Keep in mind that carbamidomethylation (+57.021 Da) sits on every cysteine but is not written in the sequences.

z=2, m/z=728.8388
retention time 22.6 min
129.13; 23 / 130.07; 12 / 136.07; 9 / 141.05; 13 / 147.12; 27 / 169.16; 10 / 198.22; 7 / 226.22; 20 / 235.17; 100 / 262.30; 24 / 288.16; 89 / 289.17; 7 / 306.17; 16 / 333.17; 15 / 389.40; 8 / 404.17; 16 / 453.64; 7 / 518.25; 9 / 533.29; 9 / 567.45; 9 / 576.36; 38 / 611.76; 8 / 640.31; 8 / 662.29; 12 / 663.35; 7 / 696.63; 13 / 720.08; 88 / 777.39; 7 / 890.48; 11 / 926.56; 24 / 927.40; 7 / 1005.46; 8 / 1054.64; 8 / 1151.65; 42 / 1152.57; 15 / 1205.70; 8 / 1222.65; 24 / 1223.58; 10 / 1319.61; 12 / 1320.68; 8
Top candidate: HPAPQTYEEAADK - 0.99
Mods: none | Elemental formula: C63H93N17O23 | Calculated monoisotopic mass: 1455.6630 Da | Mass error: +0.0 ppm | Share of listed intensity explained: 81% | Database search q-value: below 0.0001 | From protein: Trehalase (MSMEG_4535, A0R0W9) | Organism: Mycolicibacterium smegmatis | Order not shown by the fragments: T6-Y7
Fragment ions: b2 (235.17); b3-18 (288.16); precursor-18(2+) (720.08); y10 (1151.65); y10(2+) (576.36); y1 (147.12); y11 (1222.65); y2 (262.30); y8 (926.56); y1-18 (129.13); y4 (404.17); b3 (306.17); y3 (333.17); y10 iso1 (1152.57); y12 (1319.61); y6 (662.29); y11 iso1 (1223.58); y10-18(2+) (567.45); imm Y (136.07); y5 (533.29); y11(2+) (611.76); y12 iso1 (1320.68); y9 (1054.64); y8 iso1 (927.40); b7-18 (777.39)

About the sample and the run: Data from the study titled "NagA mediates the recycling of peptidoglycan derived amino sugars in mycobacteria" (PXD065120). Taxon: Mycolicibacterium smegmatis. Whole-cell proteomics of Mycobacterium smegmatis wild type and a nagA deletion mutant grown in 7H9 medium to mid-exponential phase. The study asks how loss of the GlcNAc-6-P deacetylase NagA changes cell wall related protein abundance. The sample: material: whole cells; medium: Middlebrook 7H9; time: mid-exponential phase (OD600 0.8); genotype: wild type. Proteolytic enzyme: trypsin. The instrument in this experiment was Orbitrap Fusion. Low-resolution MS/MS; allow 0.5 m/z on fragment masses.